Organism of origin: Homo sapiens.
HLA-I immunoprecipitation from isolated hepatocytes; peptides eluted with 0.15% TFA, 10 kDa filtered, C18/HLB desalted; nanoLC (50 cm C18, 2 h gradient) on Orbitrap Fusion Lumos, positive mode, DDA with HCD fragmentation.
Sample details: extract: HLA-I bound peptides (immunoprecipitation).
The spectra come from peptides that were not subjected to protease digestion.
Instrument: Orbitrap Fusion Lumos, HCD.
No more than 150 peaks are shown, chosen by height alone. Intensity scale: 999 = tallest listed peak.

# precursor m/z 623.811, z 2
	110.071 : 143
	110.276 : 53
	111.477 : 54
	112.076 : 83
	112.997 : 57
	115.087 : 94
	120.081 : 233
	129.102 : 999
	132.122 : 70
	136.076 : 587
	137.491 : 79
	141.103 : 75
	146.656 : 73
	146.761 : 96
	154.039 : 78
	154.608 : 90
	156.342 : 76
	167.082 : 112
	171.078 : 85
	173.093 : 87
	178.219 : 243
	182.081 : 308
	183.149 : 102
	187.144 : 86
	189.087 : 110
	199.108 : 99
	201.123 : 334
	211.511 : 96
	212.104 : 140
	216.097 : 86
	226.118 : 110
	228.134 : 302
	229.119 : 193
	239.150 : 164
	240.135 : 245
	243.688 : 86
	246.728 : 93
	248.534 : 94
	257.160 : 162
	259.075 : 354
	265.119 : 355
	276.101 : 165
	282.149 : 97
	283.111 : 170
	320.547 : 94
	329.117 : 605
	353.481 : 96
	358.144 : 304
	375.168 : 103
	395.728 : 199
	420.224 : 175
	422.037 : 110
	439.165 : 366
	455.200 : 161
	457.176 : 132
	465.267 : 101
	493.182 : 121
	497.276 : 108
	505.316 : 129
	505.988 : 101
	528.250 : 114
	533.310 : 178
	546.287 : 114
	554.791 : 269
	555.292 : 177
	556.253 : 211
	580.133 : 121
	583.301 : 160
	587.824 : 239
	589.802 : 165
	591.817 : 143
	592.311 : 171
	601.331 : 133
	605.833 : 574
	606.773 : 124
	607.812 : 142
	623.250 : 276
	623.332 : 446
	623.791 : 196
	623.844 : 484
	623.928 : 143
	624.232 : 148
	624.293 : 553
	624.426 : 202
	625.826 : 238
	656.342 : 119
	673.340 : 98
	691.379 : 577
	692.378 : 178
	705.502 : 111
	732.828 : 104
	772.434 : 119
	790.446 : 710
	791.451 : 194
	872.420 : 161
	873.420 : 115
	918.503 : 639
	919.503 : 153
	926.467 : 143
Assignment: KQYISAVQM[+15.9949]Y, 0.99
Elemental formula: C56H87N13O17S; Matched intensity: 33%; Cleavages seen: 7 of 9; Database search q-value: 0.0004; Species: Homo sapiens; Order not fixed by the main ion series: K1-Q2, S5-A6
Ion assignments:
- 136.08: Imm-Y
- 182.08: y1
- 239.15: b2-H2O
- 240.14: b2-NH3
- 257.16: b2
- 265.12: y2-CH4SO
- 329.12: y2
- 375.17: int VQM[+15.9949]
- 395.73: b7++
- 420.22: b3
- 439.17: y3-H2O
- 457.18: y3
- 505.32: a4
- 533.31: b4
- 691.38: b6
- 692.38: b6 iso1
- 772.43: b7-H2O
- 790.45: b7
- 791.45: b7 iso1
- 918.50: b8
- 919.50: b8 iso1
- 926.47: y8-CH4SO